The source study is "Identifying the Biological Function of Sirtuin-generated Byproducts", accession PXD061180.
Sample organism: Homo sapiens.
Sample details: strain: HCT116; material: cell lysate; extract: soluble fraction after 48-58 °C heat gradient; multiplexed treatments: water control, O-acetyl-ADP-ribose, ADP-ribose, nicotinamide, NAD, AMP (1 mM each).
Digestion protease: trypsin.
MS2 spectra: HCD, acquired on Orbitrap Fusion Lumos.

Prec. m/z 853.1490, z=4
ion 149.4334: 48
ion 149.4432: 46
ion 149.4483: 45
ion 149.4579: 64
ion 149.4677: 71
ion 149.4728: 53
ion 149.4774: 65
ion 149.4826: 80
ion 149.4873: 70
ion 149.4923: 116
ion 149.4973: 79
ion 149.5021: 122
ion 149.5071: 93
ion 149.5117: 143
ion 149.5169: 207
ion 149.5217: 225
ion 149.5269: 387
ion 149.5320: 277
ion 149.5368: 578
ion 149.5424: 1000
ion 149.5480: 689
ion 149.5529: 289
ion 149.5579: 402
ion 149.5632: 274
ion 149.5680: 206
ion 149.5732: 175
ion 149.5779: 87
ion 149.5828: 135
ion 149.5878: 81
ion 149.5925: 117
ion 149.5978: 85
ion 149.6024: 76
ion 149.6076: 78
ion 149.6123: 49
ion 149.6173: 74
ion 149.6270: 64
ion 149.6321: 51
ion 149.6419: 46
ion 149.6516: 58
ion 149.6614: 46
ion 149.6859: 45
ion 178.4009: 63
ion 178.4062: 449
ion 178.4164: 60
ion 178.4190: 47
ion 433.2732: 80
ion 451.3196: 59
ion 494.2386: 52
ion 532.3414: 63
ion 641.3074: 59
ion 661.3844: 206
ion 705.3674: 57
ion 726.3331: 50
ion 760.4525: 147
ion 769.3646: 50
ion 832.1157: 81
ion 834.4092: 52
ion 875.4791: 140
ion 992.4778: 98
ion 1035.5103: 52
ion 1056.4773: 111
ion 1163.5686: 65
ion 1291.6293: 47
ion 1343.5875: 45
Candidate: [TMTpro]-QVEVDC[Carbamidomethyl]QQC[Carbamidomethyl]M[Oxidation]LEILDTAGTEQFTAM[Oxidation]R
Certainty: highly likely, 90%
Modifications: a TMTpro tag on the N-terminus, carbamidomethylation on C6, carbamidomethylation on C9, oxidation on M10 and oxidation on M25; Molecular formula: C134[13C]7H230N36[15N]2O51S4; Precursor mass error: +1.1 ppm; Explained intensity: 15%; Bonds covered: 13 of 25; Source protein: Ras-related protein Rap-1A (RAP1A, P62834); Taxon: Homo sapiens; Precursor neutral mass: 3408.567 Da; Residues whose order the peaks leave open: C9-L14, D15-A17, G18-E20, T23-R26
Ions assigned: b1 433.2732, y4 494.2386, b2 532.3414, y5 641.3074, b3 661.3844, y6-CH4SO 705.3674, b4 760.4525, y6 769.3646, y7-CH4SO 834.4092, b5 875.4791, y9-CH4SO 992.4778, b6 1035.5103, y9 1056.4773, b7 1163.5686, b8 1291.6293, y12 1343.5875